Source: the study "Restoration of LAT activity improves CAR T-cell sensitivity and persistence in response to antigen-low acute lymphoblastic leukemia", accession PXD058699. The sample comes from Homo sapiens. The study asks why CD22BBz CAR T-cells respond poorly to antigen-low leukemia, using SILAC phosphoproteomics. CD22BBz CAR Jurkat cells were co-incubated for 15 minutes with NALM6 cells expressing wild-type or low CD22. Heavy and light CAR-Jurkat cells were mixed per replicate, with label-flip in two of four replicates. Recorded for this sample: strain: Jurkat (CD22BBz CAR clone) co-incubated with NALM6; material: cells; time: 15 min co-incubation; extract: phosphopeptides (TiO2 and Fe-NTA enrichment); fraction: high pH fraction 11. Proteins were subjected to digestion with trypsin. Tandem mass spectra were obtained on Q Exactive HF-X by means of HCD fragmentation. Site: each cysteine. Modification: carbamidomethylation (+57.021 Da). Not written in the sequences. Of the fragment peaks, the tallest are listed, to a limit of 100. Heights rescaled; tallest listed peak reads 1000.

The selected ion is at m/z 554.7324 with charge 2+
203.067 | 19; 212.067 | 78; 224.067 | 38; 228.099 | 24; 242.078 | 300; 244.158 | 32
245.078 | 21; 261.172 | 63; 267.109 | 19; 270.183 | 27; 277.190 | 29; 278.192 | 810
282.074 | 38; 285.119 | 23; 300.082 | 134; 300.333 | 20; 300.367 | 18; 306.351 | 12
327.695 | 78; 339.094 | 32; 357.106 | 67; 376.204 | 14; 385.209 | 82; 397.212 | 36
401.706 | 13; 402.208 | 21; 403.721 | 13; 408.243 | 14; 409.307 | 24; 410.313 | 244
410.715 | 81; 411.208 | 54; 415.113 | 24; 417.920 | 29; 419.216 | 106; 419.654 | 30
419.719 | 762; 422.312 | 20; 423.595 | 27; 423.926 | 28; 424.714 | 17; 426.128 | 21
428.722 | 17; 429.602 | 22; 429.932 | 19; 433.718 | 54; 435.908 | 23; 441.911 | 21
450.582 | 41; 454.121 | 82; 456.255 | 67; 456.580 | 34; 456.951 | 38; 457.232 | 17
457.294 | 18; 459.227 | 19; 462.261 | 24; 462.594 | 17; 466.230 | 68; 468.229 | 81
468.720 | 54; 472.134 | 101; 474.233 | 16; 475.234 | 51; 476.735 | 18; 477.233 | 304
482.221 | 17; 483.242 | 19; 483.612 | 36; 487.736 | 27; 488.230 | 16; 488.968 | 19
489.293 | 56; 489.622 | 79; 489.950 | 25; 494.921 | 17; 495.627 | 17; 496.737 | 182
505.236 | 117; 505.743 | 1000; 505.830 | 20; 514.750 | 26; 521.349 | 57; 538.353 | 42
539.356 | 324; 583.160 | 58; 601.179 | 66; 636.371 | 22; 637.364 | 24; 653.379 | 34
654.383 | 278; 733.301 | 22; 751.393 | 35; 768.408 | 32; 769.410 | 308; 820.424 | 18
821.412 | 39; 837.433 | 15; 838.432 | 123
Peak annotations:
- 278.192: y2
- 410.313: y3
- 539.356: y4
- 270.183: y4^2
- 654.383: y5
- 327.695: y5^2
- 769.410: y6
- 385.209: y6^2
- 521.349: y4-H2O
- 636.371: y5-H2O
- 751.393: y6-H2O
- 376.204: y6-H2O^2
- 838.432: y7-H3PO4
- 419.719: y7-H3PO4^2
- 477.233: y8-H3PO4^2
- 242.078: b3-H3PO4
- 357.106: b4-H3PO4
- 472.134: b5-H3PO4
- 601.179: b6-H3PO4
- 733.301: b7-H3PO4
- 505.743: parent-H3PO4^2
- 245.078: internal DE
Peptide: GDS(ph)DDEK(+4)PR(+6)
Estimated probability: 0.99
Modified residues: phosphorylation on S3, a SILAC label on K7 and a heavy SILAC label on R9; Monoisotopic mass: 1107.4479 Da; Mass error: +2.1 ppm; Intensity explained: 64%; Cleavages seen: 5 of 8; Protein match: Apoptotic chromatin condensation inducer in the nucleus (ACIN1, Q9UKV3); Organism: Homo sapiens; Observed mass: 1107.450 Da; Stretches of unproven order: G1-S3, P8-R9